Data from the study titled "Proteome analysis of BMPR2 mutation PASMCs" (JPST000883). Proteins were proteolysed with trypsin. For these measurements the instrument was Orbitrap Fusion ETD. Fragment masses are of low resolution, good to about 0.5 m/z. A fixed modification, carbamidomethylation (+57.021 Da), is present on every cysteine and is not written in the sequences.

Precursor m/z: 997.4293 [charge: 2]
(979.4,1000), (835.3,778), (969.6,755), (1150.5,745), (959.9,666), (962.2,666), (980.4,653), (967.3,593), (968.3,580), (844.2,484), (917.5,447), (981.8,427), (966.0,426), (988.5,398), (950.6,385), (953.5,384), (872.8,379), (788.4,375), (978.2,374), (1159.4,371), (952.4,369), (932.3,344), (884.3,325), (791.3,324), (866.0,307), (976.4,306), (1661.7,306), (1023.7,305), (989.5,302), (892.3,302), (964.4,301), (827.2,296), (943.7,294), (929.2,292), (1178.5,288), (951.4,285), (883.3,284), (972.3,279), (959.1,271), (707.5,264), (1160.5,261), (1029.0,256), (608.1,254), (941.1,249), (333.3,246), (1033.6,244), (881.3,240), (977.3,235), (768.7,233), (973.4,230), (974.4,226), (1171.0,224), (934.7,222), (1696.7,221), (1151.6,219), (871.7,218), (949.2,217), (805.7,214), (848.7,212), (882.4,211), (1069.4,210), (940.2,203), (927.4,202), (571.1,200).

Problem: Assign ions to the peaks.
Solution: y7 at 835.3 | y10 at 1150.5 | b7 at 844.2 | y16²⁺ at 917.5 | p-H2O²⁺ at 988.5 | y8 at 950.6 | b10 at 1159.4 | b14 at 1661.7 | b7-NH3 at 827.2 | y8+i at 951.4 | y6 at 707.5 | b10+i at 1160.5 | y5 at 608.1 | y3 at 333.3 | y15 at 1696.7 | y10+i at 1151.6 | b5 at 571.1

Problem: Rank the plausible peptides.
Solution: CHSGECISLDKVCDSAR
Chance of being right: 99%

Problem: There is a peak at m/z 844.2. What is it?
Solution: The peak at m/z 844.2 is the ion b7, which here means the first 7 residues (CHSGECI), charge 1+.

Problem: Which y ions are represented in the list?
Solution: y3, y5, y6, y7, y8, y10, y15 and y16.